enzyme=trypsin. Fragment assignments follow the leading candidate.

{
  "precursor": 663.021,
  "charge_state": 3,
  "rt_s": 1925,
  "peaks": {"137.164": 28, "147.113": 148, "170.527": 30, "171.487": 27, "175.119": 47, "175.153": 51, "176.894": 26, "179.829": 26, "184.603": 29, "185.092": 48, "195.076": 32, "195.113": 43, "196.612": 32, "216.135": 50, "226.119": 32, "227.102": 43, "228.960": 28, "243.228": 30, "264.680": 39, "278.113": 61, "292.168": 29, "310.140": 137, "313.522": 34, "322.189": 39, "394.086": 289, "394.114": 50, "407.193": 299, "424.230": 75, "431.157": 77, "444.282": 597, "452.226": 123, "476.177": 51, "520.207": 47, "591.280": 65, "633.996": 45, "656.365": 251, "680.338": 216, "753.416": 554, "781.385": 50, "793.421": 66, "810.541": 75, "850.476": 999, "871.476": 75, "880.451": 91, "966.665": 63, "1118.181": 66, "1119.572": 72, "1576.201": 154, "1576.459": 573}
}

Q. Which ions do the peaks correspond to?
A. y1 147.113 | y4 444.282 | y6 656.365 | y7 753.416 | y8 850.476 | b5 452.226 | b7 680.338 | b8 793.421 | b9 880.451 | b3-H2O 226.119 | b11-H2O 1119.572 | a3 216.135 | a5 424.230 | int(PS) 185.092 | int(PP) 195.113 | int(EP) 227.102 | int(PPP) 292.168 | int(PPD) 310.140 | int(PPPD) 407.193 | int(PPPDPS) 591.280

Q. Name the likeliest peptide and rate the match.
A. {"VSGAHVEISKEPPPDPSIK": "99%"}

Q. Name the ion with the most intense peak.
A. m/z 850.476 is due to y8, that is, the last 8 residues (PPPDPSIK), charge 1+.

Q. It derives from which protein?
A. Putative far upstream (Fuse) binding protein (G4VQS9), residues 300 to 318 (shared; other genes: 2).

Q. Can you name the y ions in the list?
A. y1, y4, y6, y7 and y8.